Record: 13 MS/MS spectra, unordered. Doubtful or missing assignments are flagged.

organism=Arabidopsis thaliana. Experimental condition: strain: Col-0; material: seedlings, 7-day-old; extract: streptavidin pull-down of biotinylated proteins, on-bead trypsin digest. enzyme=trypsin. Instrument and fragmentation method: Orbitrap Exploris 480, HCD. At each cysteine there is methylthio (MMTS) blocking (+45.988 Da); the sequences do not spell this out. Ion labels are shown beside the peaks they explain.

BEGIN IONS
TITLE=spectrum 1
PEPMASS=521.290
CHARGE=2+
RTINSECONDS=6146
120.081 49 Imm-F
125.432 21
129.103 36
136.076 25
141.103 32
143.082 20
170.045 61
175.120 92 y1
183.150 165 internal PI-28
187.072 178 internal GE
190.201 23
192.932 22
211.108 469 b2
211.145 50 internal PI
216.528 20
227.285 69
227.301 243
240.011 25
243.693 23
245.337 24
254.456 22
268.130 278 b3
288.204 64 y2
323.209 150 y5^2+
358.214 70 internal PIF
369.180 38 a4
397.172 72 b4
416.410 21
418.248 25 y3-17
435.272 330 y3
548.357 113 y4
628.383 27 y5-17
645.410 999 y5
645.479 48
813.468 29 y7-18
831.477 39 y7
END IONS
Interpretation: IN(-17.03)GEPIFIR
Match confidence: 0.75
Close rivals: none in contention

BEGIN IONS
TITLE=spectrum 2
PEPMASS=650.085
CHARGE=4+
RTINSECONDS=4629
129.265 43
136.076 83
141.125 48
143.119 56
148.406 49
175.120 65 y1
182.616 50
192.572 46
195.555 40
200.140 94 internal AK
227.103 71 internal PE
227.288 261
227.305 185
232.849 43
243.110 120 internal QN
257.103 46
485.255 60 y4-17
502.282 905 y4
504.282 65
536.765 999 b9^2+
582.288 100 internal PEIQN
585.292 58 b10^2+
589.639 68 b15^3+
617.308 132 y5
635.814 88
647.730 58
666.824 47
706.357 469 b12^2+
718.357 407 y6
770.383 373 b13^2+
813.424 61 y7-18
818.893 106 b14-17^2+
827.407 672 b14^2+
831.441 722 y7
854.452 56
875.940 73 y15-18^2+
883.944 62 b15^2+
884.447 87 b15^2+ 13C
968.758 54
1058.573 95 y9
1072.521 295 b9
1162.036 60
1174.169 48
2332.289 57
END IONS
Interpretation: ER(+28.03)QAKGMQDPEIQNILTDPVMR
Match confidence: 0.45
Close rivals: ERQAK(+28.03)GMQDPEIQNILTDPVMR, probability 0.40
The site of the modification is ambiguous.

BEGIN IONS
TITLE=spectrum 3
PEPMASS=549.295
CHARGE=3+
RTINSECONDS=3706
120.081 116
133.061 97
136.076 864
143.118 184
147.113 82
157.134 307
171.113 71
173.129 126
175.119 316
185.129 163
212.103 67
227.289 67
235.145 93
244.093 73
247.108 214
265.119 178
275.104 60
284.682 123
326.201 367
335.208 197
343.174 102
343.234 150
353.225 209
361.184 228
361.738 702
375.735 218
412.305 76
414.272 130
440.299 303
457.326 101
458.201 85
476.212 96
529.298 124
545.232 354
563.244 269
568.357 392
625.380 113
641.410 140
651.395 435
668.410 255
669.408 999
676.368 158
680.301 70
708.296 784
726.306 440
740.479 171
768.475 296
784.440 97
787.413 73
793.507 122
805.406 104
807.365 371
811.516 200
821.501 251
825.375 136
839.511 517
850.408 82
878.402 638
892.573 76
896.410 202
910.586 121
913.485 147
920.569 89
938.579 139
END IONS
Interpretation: unknown

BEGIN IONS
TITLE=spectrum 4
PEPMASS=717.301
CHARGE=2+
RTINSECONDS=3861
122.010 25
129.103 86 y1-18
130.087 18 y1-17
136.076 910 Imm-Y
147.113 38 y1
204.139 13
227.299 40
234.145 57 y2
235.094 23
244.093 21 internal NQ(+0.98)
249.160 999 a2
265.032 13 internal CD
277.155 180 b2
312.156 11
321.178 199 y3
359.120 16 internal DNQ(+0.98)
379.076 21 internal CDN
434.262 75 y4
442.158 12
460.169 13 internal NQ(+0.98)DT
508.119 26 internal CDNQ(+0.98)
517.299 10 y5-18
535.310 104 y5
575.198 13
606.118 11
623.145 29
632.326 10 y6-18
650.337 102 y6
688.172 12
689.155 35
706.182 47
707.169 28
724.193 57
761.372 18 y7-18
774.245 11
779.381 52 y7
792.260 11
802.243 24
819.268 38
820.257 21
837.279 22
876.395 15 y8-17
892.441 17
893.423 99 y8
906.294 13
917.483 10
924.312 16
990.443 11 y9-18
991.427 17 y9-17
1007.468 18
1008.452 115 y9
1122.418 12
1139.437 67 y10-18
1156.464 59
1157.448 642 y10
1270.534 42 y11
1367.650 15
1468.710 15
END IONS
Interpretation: YICDNQ(+0.98)DTISSK
Match confidence: 0.98
Close rivals: none in contention

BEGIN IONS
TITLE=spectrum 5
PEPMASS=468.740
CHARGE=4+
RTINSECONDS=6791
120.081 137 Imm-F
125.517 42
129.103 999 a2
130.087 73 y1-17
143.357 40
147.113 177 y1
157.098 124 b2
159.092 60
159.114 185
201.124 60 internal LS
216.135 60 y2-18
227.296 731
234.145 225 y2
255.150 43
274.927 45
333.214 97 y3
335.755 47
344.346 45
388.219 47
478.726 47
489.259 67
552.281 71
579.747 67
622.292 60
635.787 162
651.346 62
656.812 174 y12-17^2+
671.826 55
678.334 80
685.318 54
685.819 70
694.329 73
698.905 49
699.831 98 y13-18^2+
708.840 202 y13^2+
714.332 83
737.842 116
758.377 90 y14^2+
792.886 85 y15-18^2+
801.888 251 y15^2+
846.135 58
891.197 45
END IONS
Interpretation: GVLSVSEFVLAGDNLVSK with a calcium ion in place of two protons (+37.947 Da) (unlocalised)
Match confidence: 0.40
Close rivals: none in contention

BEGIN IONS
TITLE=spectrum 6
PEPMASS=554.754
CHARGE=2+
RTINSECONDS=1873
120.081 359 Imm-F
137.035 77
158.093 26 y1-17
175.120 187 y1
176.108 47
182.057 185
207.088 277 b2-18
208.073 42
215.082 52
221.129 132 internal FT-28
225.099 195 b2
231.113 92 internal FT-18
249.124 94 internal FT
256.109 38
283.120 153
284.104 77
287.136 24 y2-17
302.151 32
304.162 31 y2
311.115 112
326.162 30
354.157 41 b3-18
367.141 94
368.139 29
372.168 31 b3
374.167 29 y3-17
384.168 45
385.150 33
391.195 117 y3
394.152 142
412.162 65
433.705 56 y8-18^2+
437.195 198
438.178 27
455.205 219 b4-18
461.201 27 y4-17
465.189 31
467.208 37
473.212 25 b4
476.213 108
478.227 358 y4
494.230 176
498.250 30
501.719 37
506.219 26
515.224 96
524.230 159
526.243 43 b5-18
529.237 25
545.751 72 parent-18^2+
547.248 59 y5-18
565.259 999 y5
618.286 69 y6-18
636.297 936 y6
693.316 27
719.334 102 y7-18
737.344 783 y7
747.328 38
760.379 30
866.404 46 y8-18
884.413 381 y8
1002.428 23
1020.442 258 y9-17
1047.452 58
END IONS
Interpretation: AH(+15.99)FTASSSER
Match confidence: 0.75
Close rivals: none in contention

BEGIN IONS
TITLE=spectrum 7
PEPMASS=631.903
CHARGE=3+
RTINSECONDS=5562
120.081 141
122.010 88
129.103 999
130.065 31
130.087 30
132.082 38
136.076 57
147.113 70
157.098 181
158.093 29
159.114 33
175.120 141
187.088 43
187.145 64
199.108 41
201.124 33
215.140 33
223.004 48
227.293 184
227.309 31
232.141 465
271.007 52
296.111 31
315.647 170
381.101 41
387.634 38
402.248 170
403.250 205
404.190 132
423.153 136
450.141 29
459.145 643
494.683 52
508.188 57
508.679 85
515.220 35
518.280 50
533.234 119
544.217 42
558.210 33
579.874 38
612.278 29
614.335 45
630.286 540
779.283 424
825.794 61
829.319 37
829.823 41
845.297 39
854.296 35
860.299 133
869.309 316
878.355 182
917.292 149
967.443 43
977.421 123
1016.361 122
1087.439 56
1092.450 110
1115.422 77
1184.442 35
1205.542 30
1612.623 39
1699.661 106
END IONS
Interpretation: unidentified

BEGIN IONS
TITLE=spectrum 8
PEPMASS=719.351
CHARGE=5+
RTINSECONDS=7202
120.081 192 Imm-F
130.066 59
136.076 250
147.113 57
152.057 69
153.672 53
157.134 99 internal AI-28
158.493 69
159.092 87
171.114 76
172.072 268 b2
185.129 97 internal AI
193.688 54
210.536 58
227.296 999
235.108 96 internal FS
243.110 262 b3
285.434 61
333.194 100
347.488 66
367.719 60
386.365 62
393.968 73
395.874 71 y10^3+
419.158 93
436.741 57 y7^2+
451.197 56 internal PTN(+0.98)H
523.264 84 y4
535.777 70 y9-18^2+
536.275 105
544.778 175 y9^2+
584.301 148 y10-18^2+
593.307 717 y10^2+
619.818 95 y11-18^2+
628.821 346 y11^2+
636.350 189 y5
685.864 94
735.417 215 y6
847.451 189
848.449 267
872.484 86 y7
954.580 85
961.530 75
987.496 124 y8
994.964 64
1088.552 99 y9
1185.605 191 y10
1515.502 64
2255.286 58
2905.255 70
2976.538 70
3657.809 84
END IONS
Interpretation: GNAAFSSGDFTTAINHFTEAIALAPTN(+0.98)HVLFSNR
Match confidence: 0.90
Close rivals: none in contention

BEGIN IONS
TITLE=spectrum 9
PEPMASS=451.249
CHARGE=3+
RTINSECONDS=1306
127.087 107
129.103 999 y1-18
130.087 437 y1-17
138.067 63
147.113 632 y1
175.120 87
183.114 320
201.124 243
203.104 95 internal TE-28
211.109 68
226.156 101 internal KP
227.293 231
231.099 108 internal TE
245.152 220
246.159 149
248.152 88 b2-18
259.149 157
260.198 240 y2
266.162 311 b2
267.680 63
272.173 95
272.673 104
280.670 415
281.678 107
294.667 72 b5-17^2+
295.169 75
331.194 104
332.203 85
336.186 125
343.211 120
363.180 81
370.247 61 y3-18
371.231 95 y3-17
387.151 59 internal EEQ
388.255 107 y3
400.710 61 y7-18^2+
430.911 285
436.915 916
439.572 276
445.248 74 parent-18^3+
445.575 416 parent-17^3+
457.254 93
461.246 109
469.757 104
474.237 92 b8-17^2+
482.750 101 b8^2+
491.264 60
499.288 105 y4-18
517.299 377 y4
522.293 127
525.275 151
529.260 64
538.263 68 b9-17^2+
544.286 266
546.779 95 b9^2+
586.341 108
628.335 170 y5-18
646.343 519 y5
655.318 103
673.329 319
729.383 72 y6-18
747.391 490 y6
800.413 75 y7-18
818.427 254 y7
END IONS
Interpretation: HKPK(+43.01)ATEEQLK
Match confidence: 0.85
Close rivals: none in contention

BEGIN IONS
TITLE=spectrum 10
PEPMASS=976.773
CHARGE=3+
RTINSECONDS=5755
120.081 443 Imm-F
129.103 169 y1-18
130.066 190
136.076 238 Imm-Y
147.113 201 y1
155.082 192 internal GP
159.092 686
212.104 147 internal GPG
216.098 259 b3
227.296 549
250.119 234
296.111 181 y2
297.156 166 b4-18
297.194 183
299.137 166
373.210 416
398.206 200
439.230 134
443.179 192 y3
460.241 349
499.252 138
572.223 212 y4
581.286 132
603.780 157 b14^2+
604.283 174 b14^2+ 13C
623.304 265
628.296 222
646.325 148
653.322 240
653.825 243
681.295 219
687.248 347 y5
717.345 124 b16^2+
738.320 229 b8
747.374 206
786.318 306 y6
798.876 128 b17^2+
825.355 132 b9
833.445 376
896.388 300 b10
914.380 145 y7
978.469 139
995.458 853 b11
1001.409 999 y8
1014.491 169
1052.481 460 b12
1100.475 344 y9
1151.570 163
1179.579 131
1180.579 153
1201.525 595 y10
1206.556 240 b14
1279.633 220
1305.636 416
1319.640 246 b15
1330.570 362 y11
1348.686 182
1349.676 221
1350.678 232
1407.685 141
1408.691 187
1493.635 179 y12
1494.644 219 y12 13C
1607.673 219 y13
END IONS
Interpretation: AGSVN(+0.98)GNHSAVGPGINYETVSQVDEFCK selected as M+2
Match confidence: 0.75
Close rivals: AGSVNGN(+0.98)HSAVGPGINYETVSQVDEFCK selected as M+2, probability 0.15

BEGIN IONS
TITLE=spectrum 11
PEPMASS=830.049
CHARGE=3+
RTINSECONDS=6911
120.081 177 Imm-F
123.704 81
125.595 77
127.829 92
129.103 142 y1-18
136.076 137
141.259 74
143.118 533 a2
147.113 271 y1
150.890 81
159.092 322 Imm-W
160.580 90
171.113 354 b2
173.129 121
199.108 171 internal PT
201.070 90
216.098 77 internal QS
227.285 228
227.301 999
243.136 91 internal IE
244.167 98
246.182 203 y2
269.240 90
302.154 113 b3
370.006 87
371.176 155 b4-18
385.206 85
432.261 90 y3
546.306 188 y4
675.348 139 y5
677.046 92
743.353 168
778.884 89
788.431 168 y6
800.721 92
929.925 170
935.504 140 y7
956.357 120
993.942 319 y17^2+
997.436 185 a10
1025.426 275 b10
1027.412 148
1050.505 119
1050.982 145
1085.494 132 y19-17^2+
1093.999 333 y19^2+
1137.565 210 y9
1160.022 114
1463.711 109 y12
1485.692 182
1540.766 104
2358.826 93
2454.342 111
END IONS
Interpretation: GLMSIEDDAAPTQSDFIENWVK, carrying a sodium ion in place of a proton (+21.982 Da) at an undetermined site
Match confidence: 0.90
Close rivals: none in contention

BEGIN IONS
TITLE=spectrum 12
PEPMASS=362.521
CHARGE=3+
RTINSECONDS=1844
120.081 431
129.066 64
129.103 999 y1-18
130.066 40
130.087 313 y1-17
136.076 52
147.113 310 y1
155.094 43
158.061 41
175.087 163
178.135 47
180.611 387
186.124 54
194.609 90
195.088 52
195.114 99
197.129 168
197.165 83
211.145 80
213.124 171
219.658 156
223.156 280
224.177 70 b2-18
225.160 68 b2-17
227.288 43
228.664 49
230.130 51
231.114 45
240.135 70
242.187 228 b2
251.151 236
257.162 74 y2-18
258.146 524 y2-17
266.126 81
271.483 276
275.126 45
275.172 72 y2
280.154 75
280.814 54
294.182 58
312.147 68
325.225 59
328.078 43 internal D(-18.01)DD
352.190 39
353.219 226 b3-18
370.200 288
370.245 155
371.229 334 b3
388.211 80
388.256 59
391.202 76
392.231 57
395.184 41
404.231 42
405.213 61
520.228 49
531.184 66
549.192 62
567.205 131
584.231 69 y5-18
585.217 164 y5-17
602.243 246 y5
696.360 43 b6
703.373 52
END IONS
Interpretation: KLEID(-18.01)DDQK
Match confidence: 0.35
Close rivals: KLEIDD(-18.01)DQK, probability 0.35; KLEIDDD(-18.01)QK, probability 0.15
The site of the modification is ambiguous.

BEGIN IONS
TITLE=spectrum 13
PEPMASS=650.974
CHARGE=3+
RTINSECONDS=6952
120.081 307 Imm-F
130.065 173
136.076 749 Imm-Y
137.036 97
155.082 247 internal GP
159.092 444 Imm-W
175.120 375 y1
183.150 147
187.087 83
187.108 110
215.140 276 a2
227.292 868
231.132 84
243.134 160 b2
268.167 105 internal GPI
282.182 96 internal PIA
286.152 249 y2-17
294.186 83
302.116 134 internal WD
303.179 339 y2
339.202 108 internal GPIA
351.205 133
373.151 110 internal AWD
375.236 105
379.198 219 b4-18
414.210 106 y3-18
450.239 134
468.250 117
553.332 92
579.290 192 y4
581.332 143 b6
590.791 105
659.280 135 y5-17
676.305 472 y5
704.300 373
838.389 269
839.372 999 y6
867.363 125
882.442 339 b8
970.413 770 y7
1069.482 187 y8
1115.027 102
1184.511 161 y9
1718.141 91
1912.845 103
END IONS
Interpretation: LEGPIAWDVMYN(-17.03)FEQR
Match confidence: 0.75
Close rivals: none in contention